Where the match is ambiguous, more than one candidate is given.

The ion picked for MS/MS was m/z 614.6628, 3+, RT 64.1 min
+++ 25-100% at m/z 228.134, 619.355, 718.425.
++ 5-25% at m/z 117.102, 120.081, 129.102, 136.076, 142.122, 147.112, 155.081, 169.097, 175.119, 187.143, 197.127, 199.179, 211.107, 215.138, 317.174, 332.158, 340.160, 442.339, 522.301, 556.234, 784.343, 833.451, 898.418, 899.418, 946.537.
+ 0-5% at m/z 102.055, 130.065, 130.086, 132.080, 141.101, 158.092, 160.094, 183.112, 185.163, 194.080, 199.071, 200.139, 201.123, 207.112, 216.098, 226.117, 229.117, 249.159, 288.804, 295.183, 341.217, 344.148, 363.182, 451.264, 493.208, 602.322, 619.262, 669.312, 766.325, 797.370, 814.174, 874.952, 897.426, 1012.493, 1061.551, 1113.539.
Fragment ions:
136.076,imm. Y
141.101,internal PA-CO
155.081,internal PG
158.092,y1-NH3
169.097,internal PA
175.119,y1
197.127,internal VP
200.139,a2
201.123,internal DL-CO
211.107,b2-NH3
216.098,internal NT
226.117,internal PGA
228.134,b2
229.117,internal DL
332.158,internal PAY
340.160,internal PGAN
341.217,b3
451.264,y3
522.301,y4
556.234,internal PGANTD
602.322,y5-NH3
619.355,y5
718.425,y6
833.451,y7
946.537,y8
1061.551,y9
What it could be:
- VQLPGANTDLDVPAYIR [0.99]
Mods: none
Theoretical neutral mass: 1840.9683 Da
Precursor mass error: -0.9 ppm
Intensity explained: 61%
Protein match: Cell division protein FtsZ (ftsZ, A0AA87NPE4)
Order taken from the database: V1-Q2, P4-T8, Y15-I16

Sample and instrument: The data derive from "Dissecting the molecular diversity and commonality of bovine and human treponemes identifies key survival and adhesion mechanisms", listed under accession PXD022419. The sample: material: cell pellet. Protease used: trypsin. The measurements were made on Q Exactive.